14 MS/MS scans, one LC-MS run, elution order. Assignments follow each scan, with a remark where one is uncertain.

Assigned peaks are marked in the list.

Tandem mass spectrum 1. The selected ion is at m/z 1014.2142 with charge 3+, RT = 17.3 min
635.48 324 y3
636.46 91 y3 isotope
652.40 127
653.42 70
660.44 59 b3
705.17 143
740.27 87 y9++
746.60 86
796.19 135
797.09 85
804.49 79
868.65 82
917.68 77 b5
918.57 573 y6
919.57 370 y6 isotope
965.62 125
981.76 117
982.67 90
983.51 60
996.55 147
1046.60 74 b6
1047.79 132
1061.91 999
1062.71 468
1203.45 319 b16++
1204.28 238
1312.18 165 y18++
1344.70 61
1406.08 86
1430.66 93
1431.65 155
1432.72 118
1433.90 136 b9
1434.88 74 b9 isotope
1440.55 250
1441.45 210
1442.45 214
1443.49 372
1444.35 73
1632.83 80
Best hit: [+304.2071]-ILEQEEEEEQ[+0.9840]AGK[+304.2071]PGEPSK[+304.2071]
Confidence in the match: weak, 50%
Alternatives: [+304.2071]-ILEQEEEEEQAGK[+304.2071]PGEPSK[+304.2071] via the M+1 peak - very weak, 20%
A deamidated peptide is hard to tell from a heavier isotope of the unmodified one.
Neutral mass: 3039.621 Da

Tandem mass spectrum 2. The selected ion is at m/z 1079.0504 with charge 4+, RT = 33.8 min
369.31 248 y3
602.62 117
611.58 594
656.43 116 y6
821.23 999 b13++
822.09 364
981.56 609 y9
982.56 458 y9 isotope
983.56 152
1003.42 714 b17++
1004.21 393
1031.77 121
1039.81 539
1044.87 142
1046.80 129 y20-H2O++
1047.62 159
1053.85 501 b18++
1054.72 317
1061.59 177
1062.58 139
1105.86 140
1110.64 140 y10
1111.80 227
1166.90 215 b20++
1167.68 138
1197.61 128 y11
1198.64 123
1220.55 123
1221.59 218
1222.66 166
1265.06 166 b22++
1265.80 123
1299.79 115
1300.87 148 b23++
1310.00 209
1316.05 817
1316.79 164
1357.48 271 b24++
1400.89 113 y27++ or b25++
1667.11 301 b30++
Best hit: [+304.2071]-GGPQPQHSQ[+0.9840]PPPQPPAVTPEPVALSSQTSEPVESEAPPR
Confidence in the match: very weak, 20%
Alternatives: [+304.2071]-GGPQPQHSQPPPQPPAVTPEPVALSSQTSEPVESEAPPR via the M+1 peak - very weak, 15%; [+304.2071]-GGPQPQHSQPPPQ[+0.9840]PPAVTPEPVALSSQTSEPVESEAPPR - very weak, 15%; [+304.2071]-GGPQPQ[+0.9840]HSQPPPQPPAVTPEPVALSSQTSEPVESEAPPR - very weak, 15%
Neutral mass: 4312.172 Da

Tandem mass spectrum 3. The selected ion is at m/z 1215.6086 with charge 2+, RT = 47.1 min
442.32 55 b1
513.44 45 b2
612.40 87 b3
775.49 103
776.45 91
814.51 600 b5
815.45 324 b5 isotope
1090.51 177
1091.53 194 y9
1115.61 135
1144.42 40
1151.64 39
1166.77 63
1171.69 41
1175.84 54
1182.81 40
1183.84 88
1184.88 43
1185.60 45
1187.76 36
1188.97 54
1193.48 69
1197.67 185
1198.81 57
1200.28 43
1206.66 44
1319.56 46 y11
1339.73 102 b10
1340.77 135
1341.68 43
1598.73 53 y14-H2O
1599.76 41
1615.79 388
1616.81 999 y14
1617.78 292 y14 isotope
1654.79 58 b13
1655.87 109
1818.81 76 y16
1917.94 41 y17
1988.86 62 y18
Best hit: [+304.2071]-HAVSDPSILDSLDLN[+0.9840]EDER
Confidence in the match: strong, 90%
Mods: a TMTpro tag on the N-terminus and deamidation on N15
Share of listed intensity explained: 58%
Neutral mass: 2429.203 Da
Stretches of unproven order: S4-D5, P6-I8, L9-D10, S11-D13, L14-R19

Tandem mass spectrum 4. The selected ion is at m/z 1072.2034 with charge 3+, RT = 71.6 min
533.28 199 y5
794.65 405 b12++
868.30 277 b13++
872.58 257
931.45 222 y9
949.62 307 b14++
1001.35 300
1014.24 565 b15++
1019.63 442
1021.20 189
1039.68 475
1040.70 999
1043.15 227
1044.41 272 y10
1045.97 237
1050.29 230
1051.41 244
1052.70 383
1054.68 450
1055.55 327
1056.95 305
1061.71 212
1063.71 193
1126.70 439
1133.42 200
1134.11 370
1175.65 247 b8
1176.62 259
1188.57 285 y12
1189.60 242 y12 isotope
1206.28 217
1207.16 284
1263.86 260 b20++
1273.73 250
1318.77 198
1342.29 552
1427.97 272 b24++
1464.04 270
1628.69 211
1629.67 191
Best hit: [+304.2071]-M[+15.9949]HPALSAFPSN[+0.9840]IFYEGSLQNGVTAADR
Confidence in the match: very weak, 35%
Alternatives: [+304.2071]-MH[+15.9949]PALSAFPSN[+0.9840]IFYEGSLQNGVTAADR - very weak, 20%
Positional isomers that this scan does not fully resolve.
Neutral mass: 3213.588 Da

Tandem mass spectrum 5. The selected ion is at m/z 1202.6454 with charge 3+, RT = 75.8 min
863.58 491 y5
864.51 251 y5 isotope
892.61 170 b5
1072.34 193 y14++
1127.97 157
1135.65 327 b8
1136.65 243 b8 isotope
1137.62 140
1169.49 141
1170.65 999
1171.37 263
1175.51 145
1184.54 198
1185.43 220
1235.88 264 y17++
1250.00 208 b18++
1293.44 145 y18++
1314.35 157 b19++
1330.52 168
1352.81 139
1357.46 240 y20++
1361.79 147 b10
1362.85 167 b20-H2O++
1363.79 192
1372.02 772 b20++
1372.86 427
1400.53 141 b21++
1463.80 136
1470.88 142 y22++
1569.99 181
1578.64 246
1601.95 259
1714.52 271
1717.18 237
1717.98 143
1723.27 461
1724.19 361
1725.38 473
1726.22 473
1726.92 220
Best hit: [+304.2071]-VFNNIGADLLTGSESENK[+304.2071]EDGLQNK[+304.2071] via the M+1 peak
Confidence in the match: very weak, 35%
Alternatives: [+304.2071]-VFNNIGADLLTGSESENK[+304.2071]EDGLQN[+0.9840]K[+304.2071] - very weak, 10%; [+304.2071]-VFN[+0.9840]NIGADLLTGSESENK[+304.2071]EDGLQNK[+304.2071] - very weak, 10%; [+304.2071]-VFNNIGADLLTGSESEN[+0.9840]K[+304.2071]EDGLQNK[+304.2071] - very weak, 10%
Neutral mass: 3604.914 Da (M+1 peak)

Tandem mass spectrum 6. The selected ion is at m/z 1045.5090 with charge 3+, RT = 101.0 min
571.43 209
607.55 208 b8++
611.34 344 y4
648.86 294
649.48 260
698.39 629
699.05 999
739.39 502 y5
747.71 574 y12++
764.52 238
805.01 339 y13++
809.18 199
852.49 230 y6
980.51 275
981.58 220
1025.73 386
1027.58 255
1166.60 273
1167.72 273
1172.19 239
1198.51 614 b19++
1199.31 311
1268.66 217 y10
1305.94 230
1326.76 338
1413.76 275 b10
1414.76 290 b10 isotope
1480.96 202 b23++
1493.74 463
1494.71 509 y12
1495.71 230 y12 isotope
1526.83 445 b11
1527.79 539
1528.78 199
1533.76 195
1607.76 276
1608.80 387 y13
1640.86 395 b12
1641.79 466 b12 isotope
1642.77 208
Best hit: [+304.2071]-GAFNFDQETVINPETGEQ[+0.9840]IQSWYR
Confidence in the match: very weak, 35%
Alternatives: [+304.2071]-GAFNFDQETVIN[+0.9840]PETGEQIQSWYR - very weak, 15%; [+304.2071]-GAFN[+0.9840]FDQETVINPETGEQIQSWYR - very weak, 15%; [+304.2071]-GAFNFDQETVINPETGEQIQSWYR via the M+1 peak - very weak, 10%
Neutral mass: 3133.505 Da

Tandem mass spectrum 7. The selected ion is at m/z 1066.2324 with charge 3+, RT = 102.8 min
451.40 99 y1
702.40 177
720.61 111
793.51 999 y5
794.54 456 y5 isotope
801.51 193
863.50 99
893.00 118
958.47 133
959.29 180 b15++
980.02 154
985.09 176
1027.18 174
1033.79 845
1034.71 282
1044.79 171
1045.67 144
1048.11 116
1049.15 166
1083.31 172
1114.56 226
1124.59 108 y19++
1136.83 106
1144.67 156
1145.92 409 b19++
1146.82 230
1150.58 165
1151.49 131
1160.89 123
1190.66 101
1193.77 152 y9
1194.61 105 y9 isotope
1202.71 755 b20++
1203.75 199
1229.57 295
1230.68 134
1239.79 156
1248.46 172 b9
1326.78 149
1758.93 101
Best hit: [+304.2071]-LEDAESSN[+0.9840]PNLQSLLSTDALPSASK[+304.2071]
Confidence in the match: very weak, 25%
Alternatives: [+304.2071]-LEDAESSNPNLQ[+0.9840]SLLSTDALPSASK[+304.2071] - very weak, 20%; [+304.2071]-LEDAESSNPN[+0.9840]LQSLLSTDALPSASK[+304.2071] - very weak, 20%; [+304.2071]-LEDAESSNPNLQSLLSTDALPSASK[+304.2071] via the M+1 peak - very weak, 5%
Neutral mass: 3195.675 Da

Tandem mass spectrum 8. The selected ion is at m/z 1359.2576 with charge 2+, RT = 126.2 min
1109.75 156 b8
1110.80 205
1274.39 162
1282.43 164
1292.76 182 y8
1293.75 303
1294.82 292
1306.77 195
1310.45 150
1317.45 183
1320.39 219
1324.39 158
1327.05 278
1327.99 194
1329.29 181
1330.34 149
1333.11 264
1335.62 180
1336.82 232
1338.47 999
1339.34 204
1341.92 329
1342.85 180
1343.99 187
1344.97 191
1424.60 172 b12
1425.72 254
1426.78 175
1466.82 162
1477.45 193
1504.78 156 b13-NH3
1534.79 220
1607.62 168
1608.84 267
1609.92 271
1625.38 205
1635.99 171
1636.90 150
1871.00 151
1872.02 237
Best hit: [+304.2071]-GDAVTVYVSGGNPILFELEK[+304.2071] via the M+1 peak
Confidence in the match: very weak, 35%
Alternatives: [+304.2071]-GDAVTVYVSGGN[+0.9840]PILFELEK[+304.2071] - very weak, 20%
A deamidated peptide is hard to tell from a heavier isotope of the unmodified one.
Neutral mass: 2716.501 Da (M+1 peak)

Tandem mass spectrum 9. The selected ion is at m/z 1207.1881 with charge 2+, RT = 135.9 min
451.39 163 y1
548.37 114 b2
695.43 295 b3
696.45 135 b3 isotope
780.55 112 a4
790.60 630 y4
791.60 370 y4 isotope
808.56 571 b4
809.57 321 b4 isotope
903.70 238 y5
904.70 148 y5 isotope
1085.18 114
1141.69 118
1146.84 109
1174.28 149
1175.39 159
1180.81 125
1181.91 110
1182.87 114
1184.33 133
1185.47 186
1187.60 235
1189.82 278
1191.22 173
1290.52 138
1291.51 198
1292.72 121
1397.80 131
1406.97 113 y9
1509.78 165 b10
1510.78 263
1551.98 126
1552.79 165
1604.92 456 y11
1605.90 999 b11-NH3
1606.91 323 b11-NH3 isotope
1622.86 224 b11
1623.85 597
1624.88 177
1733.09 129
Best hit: [+304.2071]-NEFIPTNFEILPLEK[+304.2071] via the M+1 peak
Confidence in the match: strong, 90%
Alternatives: [+304.2071]-NEFIPTN[+0.9840]FEILPLEK[+304.2071] - very weak, 10%
A deamidated peptide is hard to tell from a heavier isotope of the unmodified one.
Mods: a TMTpro tag on the N-terminus and a TMTpro tag on K15
Share of listed intensity explained: 57%
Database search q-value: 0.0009
Neutral mass: 2412.362 Da (M+1 peak)
Stretches of unproven order: N1-E2, P5-T6, N7-I10, P12-E14

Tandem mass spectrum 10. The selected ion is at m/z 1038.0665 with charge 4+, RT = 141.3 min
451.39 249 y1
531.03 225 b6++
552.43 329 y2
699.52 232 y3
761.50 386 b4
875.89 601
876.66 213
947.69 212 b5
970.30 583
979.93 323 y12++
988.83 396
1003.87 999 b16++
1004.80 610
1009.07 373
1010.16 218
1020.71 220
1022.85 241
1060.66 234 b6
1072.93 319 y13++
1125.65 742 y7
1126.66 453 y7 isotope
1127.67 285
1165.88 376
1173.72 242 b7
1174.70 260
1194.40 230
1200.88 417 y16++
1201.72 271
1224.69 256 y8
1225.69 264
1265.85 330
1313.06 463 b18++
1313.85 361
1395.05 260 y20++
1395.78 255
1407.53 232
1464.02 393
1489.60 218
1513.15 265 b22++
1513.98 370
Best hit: [+304.2071]-INTQWLLTSGTTEANAWK[+304.2071]STLVGH[+15.9949]DTFTK[+304.2071]
Confidence in the match: moderate, 70%
Neutral mass: 4148.237 Da

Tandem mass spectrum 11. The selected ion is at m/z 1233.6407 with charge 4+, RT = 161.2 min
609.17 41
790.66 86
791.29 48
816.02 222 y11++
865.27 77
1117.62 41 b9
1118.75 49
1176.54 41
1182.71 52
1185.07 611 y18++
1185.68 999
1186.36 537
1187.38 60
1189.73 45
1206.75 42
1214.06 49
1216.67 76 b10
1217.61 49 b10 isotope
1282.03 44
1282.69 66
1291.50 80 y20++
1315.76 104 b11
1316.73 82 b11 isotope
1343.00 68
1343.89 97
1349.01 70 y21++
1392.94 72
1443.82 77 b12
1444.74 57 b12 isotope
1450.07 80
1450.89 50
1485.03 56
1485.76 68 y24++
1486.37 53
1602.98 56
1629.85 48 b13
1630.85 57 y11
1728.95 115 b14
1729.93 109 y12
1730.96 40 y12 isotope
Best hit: [+304.2071]-GSTPEAAAQVVQWVSFADSDIVPPASTWVFPTLGIM[+15.9949]H[+15.9949]HNK[+304.2071]
Confidence in the match: very weak, 15%
Alternatives: [+304.2071]-GSTPEAAAQVVQWVSFADSDIVPPASTWVFPTLGIM[+15.9949]HH[+15.9949]NK[+304.2071] - very weak, 15%
Positional isomers that this scan does not fully resolve.
Neutral mass: 4930.534 Da

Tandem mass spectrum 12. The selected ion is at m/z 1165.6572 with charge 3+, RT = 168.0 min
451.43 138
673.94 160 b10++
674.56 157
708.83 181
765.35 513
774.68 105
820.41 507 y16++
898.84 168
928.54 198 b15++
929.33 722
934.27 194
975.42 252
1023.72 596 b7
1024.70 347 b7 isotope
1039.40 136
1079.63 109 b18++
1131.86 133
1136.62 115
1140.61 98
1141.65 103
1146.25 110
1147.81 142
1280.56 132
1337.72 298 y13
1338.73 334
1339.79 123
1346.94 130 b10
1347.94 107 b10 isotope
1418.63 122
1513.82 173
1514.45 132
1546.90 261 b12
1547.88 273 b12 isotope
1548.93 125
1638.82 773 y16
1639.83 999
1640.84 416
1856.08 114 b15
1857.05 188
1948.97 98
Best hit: [+304.2071]-GGINTYIPLISLPLVPGFPYPTAATTAAAFR via the M+1 peak
Confidence in the match: weak, 55%
Neutral mass: 3493.950 Da (M+1 peak)

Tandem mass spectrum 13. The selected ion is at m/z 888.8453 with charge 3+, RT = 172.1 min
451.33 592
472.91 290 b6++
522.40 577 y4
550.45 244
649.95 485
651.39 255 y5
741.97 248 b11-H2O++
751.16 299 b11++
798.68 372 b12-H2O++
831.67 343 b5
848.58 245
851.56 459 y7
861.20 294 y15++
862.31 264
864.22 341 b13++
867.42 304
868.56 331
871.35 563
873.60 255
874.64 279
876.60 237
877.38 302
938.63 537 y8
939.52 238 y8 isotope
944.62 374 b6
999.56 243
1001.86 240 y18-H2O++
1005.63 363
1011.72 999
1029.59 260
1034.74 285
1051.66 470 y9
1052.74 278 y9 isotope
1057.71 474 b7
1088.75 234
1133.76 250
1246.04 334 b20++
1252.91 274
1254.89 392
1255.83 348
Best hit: [+304.2071]-VLQEGLLQLDSILSSLEPLHR
Confidence in the match: strong, 90%
Mods: a TMTpro tag on the N-terminus
Share of listed intensity explained: 45%
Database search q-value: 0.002
Neutral mass: 2663.514 Da
Stretches of unproven order: V1-G5, Q8-S11, S15-L16, P18-H20

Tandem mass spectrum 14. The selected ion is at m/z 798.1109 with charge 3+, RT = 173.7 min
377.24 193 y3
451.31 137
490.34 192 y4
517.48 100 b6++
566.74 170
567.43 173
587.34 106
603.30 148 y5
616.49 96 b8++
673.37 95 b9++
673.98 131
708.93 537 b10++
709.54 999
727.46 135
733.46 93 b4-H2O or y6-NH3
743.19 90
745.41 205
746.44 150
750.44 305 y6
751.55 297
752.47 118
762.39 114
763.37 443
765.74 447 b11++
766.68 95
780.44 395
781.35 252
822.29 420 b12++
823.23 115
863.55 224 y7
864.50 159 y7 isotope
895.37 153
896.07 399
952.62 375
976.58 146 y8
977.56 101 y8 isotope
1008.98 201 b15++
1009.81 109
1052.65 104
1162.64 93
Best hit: [+304.2071]-FAEVEH[+15.9949]VVNAILFLLSDR
Confidence in the match: weak, 45%
Neutral mass: 2391.311 Da

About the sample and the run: Sample organism: Homo sapiens. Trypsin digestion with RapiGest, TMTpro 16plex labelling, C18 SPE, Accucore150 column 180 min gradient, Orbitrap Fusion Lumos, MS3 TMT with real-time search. Protease for the digest: trypsin. The measurements used Orbitrap Fusion Lumos as the mass spectrometer and CID for fragmentation. The fragment scans are low resolution (about ±0.5 m/z).